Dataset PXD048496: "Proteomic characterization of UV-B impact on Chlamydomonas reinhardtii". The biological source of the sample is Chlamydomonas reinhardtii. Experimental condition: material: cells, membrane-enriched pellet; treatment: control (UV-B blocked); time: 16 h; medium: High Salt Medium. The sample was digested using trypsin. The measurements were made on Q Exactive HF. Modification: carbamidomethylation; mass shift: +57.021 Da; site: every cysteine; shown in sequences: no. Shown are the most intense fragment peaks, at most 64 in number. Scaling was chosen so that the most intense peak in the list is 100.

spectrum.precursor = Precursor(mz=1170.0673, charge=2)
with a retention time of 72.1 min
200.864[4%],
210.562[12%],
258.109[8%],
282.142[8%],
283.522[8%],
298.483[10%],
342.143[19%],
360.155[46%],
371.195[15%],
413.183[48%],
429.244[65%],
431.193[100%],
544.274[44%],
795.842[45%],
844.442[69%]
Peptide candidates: {"(pyro)-QFTALQEETGMYITGEKPANK": "90%"}
Mods: cyclisation to pyroglutamate on the N-terminus
Explained intensity: 80%
From protein: ADP,ATP carrier protein (CHLRE_08g358526v5, A8JID6)
Position in protein: 552-572
Protein's organism: Chlamydomonas reinhardtii
Peak annotations: 431.193 -> b4; 844.442 -> y8; 429.244 -> y4; 413.183 -> b4-H2O; 360.155 -> b3; 544.274 -> b5; 342.143 -> b3-H2O; 258.109 -> QE internal